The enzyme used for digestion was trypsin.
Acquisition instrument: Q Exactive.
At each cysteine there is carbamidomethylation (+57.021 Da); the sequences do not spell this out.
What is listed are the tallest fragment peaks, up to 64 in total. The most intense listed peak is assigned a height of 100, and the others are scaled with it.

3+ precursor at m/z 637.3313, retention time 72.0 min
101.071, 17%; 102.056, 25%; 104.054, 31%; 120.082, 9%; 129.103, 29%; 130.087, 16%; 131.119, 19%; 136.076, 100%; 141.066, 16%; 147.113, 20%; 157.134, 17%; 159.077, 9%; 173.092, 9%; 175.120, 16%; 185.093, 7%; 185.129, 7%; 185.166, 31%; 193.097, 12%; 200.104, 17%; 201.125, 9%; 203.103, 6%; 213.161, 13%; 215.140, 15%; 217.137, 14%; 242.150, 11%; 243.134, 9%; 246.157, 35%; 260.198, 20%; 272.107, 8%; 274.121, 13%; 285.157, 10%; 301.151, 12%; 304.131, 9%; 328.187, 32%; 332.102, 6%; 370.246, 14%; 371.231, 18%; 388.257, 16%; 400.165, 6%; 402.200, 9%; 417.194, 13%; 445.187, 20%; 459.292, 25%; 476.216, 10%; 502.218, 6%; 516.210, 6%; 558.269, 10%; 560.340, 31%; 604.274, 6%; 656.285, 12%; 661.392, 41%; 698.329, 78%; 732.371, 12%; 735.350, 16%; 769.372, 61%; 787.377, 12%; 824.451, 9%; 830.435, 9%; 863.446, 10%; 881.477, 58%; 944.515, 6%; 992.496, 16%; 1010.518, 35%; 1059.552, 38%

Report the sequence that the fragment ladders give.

The precursor ion (m/z 637.3313, charge 3+) has a neutral mass of 1908.972 Da.

The y series is read from the C-terminus and starts from water plus a proton (19.018):
y1 147.113: +128.095 = K
y2 260.198: +113.085 = L/I
y3 388.257: +128.059 = Q
y4 459.292: +71.035 = A
y5 560.340: +101.048 = T
y6 661.392: +101.052 = T
y7 824.451: +163.059 = Y
y8 881.477: +57.026 = G
y9 1010.518: +129.041 = E
Step from the last y ion to MH+: 899.46 = a gap, left open

b-ion series, N-terminus onward, starting at 1.007 (a proton):
b2 274.121: +273.114 = a gap (could be C(+57.02) + L/I, or S + W, in either order)
b ion 445.187: +171.066 = a gap (could be G + N, in either order)
b ion 558.269: +113.082 = L/I
b ion 787.377: +229.108 = a gap (could be Q + T, in either order)

Given the precursor mass, the b ion at 787.377 and the y ion at 1010.518 break bonds that are 113.09 apart: L/I

That gives (273.114 Da)(171.066 Da)L(229.108 Da)LEGYTTAQLK; these steps do not settle the rest. Read L as L or I.

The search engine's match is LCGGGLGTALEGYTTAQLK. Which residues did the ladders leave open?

273.114 Da is LC(cam), whose residues add up to 273.115.
171.066 Da is GGG, whose residues add up to 171.064.
229.108 Da is GTA, whose residues add up to 229.106.
Total: 1908.962 Da calculated, 1908.972 Da from the precursor.

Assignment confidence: 0.99
Assigned peaks: immonium Q 101.071; immonium E 102.056; y1-H2O 129.103; y1-NH3 130.087; immonium Y 136.076; int(GT-H2O) 141.066; y1 147.113; int(AL-CO) 157.134; int(GT) 159.077; int(TA) 173.092; int(TT-H2O) 185.093; int(AL) 185.129; int(AQ) 200.104; int(TT) 203.103; int(LE-CO) 215.140; int(QL) 242.150; int(LE) 243.134; y2 260.198; b2 274.121; int(GGGL) 285.157; int(TAQ) 301.151; int(CGGG) 332.102; y3-H2O 370.246; y3-NH3 371.231; y3 388.257; int(TTAQ) 402.200; a5 417.194; b5 445.187; y4 459.292; b6 558.269; y5 560.340; y6 661.392; b8-H2O 698.329; b9-H2O 769.372; b9 787.377; y7 824.451; y8 881.477; y9-H2O 992.496; y9 1010.518